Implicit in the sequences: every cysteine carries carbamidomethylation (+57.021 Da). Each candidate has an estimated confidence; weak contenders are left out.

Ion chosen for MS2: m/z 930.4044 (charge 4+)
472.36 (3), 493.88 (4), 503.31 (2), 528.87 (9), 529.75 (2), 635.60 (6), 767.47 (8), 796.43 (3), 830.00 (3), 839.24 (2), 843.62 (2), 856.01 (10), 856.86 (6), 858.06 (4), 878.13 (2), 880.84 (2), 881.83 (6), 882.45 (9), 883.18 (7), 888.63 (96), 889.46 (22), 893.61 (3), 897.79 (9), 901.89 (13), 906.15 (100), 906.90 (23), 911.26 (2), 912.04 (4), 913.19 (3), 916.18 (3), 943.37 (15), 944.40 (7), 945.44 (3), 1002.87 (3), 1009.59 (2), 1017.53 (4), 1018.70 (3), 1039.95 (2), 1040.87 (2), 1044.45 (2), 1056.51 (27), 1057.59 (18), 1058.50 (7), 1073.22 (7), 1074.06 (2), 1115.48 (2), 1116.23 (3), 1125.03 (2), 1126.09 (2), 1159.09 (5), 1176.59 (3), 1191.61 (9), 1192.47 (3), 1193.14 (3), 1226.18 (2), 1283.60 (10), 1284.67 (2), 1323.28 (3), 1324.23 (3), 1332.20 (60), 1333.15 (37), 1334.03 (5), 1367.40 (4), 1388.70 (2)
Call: LHESEEAFIPDDSSQYRT(ph)PS(ph)PGEQQQVQEVK
Estimated probability: 75%
Not ruled out: LHESEEAFIPDDSS(ph)QYRTPS(ph)PGEQQQVQEVK (prob. 10%); LHESEEAFIPDDS(ph)SQYRTPS(ph)PGEQQQVQEVK (prob. 5%)
The site of the modification is ambiguous.
Protein match: Small membrane A-kinase anchor protein (Q9CPS8)
Position in protein: 21-51
Measured neutral mass: 3717.588 Da
Assignments (first sequence):
  503.31 y4
  1115.48 y9
  1017.53 y16^2+
  1125.03 y18^2+
  1283.60 y21^2+
  1332.20 y22^2+
  888.63 y22^3+
  1388.70 y23^2+
  796.43 b7
  943.37 b8
  1056.51 b9
  528.87 b9^2+
  1191.61 b30^3+
  882.45 y22-H2O^3+
  1044.45 b18-H3PO4^2+
  1176.59 b20-H3PO4^2+
  856.01 y22-H3PO4^3+ or y21^3+
  906.15 precursor-H3PO4^4+
  944.40 b8 M+1
  1057.59 b9 M+1

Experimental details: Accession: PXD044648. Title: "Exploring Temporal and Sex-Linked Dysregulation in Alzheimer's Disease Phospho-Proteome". This sample is of Mus musculus origin. The sample: material: hippocampus; time: 9 months of age; extract: TiO2-enriched phosphopeptides. Proteolysis was carried out with trypsin. Peptides were fragmented with CID and the spectra were recorded on LTQ Orbitrap Elite. Low-resolution MS/MS; allow 0.5 m/z on fragment masses.